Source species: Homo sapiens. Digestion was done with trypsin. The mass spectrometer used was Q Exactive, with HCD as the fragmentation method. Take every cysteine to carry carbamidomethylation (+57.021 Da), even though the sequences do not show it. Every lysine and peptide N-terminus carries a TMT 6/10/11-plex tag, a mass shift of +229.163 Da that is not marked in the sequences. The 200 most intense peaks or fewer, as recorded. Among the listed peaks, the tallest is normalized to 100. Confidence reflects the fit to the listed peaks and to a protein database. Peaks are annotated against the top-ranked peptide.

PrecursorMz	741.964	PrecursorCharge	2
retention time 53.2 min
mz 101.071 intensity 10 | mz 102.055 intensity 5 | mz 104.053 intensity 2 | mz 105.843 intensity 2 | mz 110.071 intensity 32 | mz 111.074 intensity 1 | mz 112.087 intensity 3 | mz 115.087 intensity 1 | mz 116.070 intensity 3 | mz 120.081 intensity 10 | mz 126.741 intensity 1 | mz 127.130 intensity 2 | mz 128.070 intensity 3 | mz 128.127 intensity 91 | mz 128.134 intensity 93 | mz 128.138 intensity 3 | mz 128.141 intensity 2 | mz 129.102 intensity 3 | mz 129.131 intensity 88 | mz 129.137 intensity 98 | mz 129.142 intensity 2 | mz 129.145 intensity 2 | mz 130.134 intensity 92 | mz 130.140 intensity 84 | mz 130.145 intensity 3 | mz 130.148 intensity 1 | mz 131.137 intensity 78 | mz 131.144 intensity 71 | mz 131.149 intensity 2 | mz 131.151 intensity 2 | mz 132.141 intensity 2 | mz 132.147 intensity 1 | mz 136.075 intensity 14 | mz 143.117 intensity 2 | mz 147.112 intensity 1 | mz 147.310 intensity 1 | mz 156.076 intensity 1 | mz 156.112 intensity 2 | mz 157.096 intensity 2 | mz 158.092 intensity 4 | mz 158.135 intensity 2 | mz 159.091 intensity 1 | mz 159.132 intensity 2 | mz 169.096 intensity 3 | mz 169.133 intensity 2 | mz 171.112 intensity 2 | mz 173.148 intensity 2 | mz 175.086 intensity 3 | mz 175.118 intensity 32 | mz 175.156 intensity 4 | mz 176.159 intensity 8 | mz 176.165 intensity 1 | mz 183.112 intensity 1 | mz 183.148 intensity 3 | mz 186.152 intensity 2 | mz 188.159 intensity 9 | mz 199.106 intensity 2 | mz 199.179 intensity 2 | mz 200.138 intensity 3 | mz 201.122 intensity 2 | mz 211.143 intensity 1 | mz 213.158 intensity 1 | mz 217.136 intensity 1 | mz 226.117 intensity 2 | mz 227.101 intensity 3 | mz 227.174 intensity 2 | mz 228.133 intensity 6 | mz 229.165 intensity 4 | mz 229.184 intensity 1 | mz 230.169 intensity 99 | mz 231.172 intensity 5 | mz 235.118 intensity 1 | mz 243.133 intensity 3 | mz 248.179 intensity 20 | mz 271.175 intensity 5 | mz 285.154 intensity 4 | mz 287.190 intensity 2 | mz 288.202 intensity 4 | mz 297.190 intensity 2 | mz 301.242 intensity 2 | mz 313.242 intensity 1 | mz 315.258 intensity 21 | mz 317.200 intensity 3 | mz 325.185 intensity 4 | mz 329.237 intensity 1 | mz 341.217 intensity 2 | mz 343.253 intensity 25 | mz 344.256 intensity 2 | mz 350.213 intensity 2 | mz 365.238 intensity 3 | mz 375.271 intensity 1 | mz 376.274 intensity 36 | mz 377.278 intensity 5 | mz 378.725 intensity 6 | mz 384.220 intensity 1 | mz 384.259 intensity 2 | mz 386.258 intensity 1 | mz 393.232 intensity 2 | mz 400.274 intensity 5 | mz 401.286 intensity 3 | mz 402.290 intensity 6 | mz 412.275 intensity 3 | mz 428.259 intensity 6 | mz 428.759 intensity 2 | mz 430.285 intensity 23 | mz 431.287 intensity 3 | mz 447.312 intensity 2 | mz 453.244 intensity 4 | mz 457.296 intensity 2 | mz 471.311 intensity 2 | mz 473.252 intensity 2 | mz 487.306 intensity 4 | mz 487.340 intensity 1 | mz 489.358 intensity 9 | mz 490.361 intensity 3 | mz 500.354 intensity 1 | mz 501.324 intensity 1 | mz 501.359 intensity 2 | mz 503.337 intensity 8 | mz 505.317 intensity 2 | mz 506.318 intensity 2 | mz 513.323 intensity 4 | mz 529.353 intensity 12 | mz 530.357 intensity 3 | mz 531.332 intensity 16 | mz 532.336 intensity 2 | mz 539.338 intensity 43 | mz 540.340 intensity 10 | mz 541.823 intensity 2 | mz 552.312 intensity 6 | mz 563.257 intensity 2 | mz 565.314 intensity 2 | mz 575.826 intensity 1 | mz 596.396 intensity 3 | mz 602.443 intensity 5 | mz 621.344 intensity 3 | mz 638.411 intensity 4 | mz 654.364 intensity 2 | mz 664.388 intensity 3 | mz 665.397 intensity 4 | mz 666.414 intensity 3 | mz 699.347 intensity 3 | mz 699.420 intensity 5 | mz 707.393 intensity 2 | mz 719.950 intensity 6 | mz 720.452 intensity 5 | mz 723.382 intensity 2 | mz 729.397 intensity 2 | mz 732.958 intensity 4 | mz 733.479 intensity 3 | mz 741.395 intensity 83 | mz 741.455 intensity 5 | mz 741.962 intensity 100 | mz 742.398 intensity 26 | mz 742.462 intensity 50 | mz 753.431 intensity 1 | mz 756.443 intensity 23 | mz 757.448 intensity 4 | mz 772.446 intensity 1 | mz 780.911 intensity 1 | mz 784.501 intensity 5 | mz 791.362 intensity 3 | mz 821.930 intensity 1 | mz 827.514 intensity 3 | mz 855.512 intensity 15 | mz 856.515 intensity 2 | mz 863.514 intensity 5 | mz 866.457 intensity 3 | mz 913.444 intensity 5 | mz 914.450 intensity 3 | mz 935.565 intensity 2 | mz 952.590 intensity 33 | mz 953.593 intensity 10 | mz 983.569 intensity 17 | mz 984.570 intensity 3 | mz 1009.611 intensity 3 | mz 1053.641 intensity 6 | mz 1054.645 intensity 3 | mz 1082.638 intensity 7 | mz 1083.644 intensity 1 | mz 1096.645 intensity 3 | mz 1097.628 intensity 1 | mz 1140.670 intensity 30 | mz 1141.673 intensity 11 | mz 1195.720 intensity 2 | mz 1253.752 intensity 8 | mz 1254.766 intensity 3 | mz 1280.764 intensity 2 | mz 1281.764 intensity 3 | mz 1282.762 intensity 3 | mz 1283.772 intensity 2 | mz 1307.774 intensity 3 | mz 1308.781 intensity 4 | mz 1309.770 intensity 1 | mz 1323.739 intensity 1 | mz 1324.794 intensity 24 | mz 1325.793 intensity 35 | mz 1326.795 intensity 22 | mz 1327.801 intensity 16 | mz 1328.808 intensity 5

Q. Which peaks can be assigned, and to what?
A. y1 175.118, y2 288.202, y3 401.286, y4 500.354, y7 784.501, y9 952.590, y10 1053.641, y11 1140.670, b1 343.253, b2 430.285, b3 531.332, b5 699.420, b6 756.443, b7 855.512, b8 983.569, b9 1082.638, b10 1195.720, y1-17 158.092, y2-17 271.175, y3-17 384.259, y9-17 935.565, b2-18 412.275, b3-18 513.323, a1 315.258, a2 402.290, a3 503.337, a7 827.514, a9 1054.645, p-18(2+) 732.958, p(2+) 741.962, internal PAG 226.117, internal AGV 228.133, internal GVQ 285.154, internal PAGV 325.185, internal QVI 341.217, internal GVQV 384.220, internal PAGVQ 453.244, internal PAGVQV 552.312, immonium Q 101.071, immonium R-17 112.087, cleaved tag 230.169, reporter ion 127.130, reporter ion 128.127, reporter ion 128.134, reporter ion 128.138, reporter ion 128.141, reporter ion 129.131, reporter ion 129.137, reporter ion 129.142, reporter ion 129.145, reporter ion 130.134, reporter ion 130.140, reporter ion 130.145, reporter ion 130.148, reporter ion 131.137, reporter ion 131.144, reporter ion 131.149, reporter ion 131.151, cleaved tag iso1 231.172, b1 iso1 344.256, b2 iso1 431.287, b3 iso1 532.336, p(2+) iso1 742.462, b6 iso1 757.448, b7 iso1 856.515, y9 iso1 953.593, b8 iso1 984.570, b9 iso1 1083.644, y11 iso1 1141.673

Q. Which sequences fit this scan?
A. LSTPAGVQVILR
ID confidence: confident